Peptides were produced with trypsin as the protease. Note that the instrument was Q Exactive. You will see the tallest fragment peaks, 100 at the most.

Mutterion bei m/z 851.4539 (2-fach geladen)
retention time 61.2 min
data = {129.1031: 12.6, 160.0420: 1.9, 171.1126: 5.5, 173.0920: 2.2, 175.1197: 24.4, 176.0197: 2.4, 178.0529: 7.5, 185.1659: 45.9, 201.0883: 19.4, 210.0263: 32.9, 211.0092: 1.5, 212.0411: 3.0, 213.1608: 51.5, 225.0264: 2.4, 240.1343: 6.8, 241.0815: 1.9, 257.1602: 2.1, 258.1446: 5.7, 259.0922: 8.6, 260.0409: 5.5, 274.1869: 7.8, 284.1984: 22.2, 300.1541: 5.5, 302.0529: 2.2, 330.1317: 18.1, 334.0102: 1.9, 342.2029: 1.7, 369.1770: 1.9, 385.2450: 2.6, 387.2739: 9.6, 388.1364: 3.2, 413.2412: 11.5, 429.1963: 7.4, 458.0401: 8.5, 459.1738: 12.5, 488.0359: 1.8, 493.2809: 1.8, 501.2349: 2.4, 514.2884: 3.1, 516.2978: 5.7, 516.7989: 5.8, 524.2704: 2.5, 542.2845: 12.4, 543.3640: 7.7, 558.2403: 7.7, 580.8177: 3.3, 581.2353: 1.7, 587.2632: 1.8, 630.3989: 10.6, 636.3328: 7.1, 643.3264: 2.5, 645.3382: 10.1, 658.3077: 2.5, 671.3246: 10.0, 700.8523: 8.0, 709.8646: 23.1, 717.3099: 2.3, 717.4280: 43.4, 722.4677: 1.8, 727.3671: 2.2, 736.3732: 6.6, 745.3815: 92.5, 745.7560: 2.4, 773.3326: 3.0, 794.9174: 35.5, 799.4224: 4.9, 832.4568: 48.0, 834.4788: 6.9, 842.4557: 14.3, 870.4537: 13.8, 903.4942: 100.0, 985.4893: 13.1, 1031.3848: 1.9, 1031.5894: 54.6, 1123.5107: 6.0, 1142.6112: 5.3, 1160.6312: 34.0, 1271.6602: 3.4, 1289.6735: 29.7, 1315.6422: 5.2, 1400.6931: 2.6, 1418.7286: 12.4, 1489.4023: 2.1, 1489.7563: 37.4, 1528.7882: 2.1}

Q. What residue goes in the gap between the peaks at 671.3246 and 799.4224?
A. Peak-to-peak difference 128.0978; matches lysine (K), residue mass 128.0950.

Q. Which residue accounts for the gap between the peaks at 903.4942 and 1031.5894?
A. gap=128.0952; residue=lysine (K); residue mass=128.0950

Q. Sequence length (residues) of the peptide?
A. Peptide length = 16 residues.

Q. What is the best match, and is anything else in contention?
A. IVAEEEKADSSGVIVR, probability 0.99

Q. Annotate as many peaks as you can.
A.
y1: 175.1197
y2: 274.1869
y3: 387.2739
y5: 543.3640
y6: 630.3989
y7: 717.4280
y8: 832.4568
y9: 903.4942
y10: 1031.5894
y10 2+: 516.2978
y11: 1160.6312
y11 2+: 580.8177
y12: 1289.6735
y12 2+: 645.3382
y13: 1418.7286
y13 2+: 709.8646
y14: 1489.7563
y14 2+: 745.3815
y15 2+: 794.9174
b2: 213.1608
b3: 284.1984
b4: 413.2412
b5: 542.2845
b6: 671.3246
b7: 799.4224
b8: 870.4537
b9: 985.4893
b13: 1315.6422
y2-NH3: 257.1602
y11-H2O: 1142.6112
y12-H2O: 1271.6602
y12-H2O 2+: 636.3328
y13-H2O 2+: 700.8523
y14-H2O 2+: 736.3732
b5-H2O: 524.2704
a2: 185.1659
a4: 385.2450
a5: 514.2884
p-H2O 2+: 842.4557
internal VA: 171.1126
internal AE-CO: 173.0920
internal AE: 201.0883
internal EK-H2O: 240.1343
internal EE-H2O: 241.0815
internal EK: 258.1446
internal EE: 259.0922
internal VAE: 300.1541
internal AEE: 330.1317
internal EEE: 388.1364
internal AEEE: 459.1738
y10 2+ M+1: 516.7989